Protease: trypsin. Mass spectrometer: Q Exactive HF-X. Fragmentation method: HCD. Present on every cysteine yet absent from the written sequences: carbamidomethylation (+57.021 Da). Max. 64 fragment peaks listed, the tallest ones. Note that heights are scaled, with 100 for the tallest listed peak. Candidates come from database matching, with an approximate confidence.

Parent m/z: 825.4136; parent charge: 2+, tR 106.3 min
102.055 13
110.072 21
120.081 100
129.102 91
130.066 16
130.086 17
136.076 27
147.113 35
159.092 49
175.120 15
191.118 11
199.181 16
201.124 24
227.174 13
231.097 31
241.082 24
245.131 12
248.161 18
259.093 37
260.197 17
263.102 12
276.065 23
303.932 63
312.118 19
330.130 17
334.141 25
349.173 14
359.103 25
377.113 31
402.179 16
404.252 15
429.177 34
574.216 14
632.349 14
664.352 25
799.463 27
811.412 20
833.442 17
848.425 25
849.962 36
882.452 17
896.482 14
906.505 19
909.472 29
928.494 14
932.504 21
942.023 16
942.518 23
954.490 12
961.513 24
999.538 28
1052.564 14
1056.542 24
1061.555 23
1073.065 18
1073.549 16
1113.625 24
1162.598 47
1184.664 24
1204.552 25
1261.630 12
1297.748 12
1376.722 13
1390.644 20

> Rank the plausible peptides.
1. KMENWLSEWWLK (99%)

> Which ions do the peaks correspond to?
129.102 (y(1)-H2O), 159.092 (W immonium), 147.113 (y(1)), 1204.552 (b(9)), 848.425 (y(6)), 961.513 (y(7)), 1390.644 (b(10)), 130.086 (y(1)-NH3), 260.197 (y(2)), 632.349 (y(4)), 102.055 (E immonium), 1261.630 (y(9))
Probably co-isolated: CDTLTEVDLVDLMK (2+, m/z 826.40): 276.065 (b(2)), 377.113 (b(3)), 833.442 (y(7)), 1061.555 (y(9)), 1162.598 (y(10))